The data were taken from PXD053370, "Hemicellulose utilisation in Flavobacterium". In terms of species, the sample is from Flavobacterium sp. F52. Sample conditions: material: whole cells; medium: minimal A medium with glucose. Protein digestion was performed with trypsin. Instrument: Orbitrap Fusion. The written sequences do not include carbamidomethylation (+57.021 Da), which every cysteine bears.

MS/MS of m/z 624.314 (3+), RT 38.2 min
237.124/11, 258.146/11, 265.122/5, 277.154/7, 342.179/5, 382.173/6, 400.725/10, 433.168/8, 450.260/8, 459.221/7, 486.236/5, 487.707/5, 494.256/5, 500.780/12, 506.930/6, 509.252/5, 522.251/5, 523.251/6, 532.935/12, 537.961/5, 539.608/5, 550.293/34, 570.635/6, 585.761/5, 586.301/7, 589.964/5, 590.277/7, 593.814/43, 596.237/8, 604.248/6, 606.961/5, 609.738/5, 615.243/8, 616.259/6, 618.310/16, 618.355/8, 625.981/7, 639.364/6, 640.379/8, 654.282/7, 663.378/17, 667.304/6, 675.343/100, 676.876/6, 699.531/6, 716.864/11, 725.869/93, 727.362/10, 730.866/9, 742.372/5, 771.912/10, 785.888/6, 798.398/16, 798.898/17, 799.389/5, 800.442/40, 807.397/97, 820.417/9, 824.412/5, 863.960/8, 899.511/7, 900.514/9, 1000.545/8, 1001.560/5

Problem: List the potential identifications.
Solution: SGIYTYGETVHIFVER
Certainty: 0.99

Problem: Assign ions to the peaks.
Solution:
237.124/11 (?), 258.146/11 (b3), 265.122/5 (?), 277.154/7 (internal-IY), 342.179/5 (?), 382.173/6 (?), 400.725/10 (y6 2+), 433.168/8 (?), 450.260/8 (y7 2+), 459.221/7 (?), 486.236/5 (?), 487.707/5 (?), 494.256/5 (?), 500.780/12 (y8 2+), 506.930/6 (?), 509.252/5 (?), 522.251/5 (b5), 523.251/6 (?), 532.935/12 (?), 537.961/5 (?), 539.608/5 (?), 550.293/34 (y4), 570.635/6 (?), 585.761/5 (?), 586.301/7 (?), 589.964/5 (?), 590.277/7 (?), 593.814/43 (y10 2+), 596.237/8 (?), 604.248/6 (?), 606.961/5 (?), 609.738/5 (?), 615.243/8 (?), 616.259/6 (?), 618.310/16 (parent-H2O 3+), 618.355/8 (?), 625.981/7 (?), 639.364/6 (?), 640.379/8 (?), 654.282/7 (?), 663.378/17 (y5), 667.304/6 (b6-H2O), 675.343/100 (y11 2+), 676.876/6 (?), 699.531/6 (?), 716.864/11 (y12-H2O 2+), 725.869/93 (y12 2+), 727.362/10 (?), 730.866/9 (?), 742.372/5 (?), 771.912/10 (?), 785.888/6 (?), 798.398/16 (y13-H2O 2+), 798.898/17 (y13-NH3 2+), 799.389/5 (?), 800.442/40 (y6), 807.397/97 (y13 2+), 820.417/9 (?), 824.412/5 (?), 863.960/8 (y14 2+), 899.511/7 (y7), 900.514/9 (?), 1000.545/8 (y8), 1001.560/5 (?)

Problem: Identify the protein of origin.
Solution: 4-hydroxyphenylpyruvate dioxygenase (NU08_1716, A0A444W166, Flavobacterium anhuiense), residues 142 to 157; number of other genes with the same peptide: 1.

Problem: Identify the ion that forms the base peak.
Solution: Assignment for m/z 675.343: y11 2+, i.e. the last 11 residues (YGETVHIFVER), charge 2+.